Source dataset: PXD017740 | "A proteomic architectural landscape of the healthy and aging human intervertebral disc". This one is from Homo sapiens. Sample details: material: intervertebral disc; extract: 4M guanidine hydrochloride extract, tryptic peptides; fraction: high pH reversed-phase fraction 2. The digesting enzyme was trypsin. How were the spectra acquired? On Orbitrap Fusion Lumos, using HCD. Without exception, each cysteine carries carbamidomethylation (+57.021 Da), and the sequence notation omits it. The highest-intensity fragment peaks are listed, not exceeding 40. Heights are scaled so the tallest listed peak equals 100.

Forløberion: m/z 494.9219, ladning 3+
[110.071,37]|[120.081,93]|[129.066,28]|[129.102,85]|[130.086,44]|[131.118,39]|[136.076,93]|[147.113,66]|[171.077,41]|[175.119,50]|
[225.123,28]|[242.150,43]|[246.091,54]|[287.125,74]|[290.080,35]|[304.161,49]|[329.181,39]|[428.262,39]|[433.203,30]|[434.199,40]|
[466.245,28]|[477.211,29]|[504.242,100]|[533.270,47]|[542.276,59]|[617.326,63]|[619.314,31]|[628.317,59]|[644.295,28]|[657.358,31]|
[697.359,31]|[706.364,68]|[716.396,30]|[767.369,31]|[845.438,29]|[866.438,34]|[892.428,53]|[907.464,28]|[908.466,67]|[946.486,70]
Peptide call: AGVTAHTQ[+0.9840]VLAEER, secure
PTMs: deamidation on Q8; Chemical formula: C62H103N19O23; Cleavages seen: 13 of 13; Species: Homo sapiens; Measured neutral mass: 1481.744 Da
Ions assigned:
[110.071,37] [immonium H]|[120.081,93] [unassigned]|[129.066,28] [b(2)]|[129.102,85] [unassigned]|[130.086,44] [unassigned]|[131.118,39] [unassigned]|[136.076,93] [unassigned]|[147.113,66] [unassigned]|[171.077,41] [unassigned]|[175.119,50] [y(1)]|
[225.123,28] [unassigned]|[242.150,43] [unassigned]|[246.091,54] [unassigned]|[287.125,74] [unassigned]|[290.080,35] [unassigned]|[304.161,49] [y(2)]|[329.181,39] [b(4)]|[428.262,39] [unassigned]|[433.203,30] [y(3)]|[434.199,40] [unassigned]|
[466.245,28] [unassigned]|[477.211,29] [unassigned]|[504.242,100] [y(4)]|[533.270,47] [y(9)-H2O^2]|[542.276,59] [y(9)^2]|[617.326,63] [y(5)]|[619.314,31] [y(11)-H2O^2]|[628.317,59] [y(11)^2]|[644.295,28] [unassigned]|[657.358,31] [unassigned]|
[697.359,31] [y(13)-H2O^2]|[706.364,68] [y(13)^2]|[716.396,30] [y(6)]|[767.369,31] [b(8)]|[845.438,29] [y(7)]|[866.438,34] [b(9)]|[892.428,53] [unassigned]|[907.464,28] [unassigned]|[908.466,67] [unassigned]|[946.486,70] [y(8)]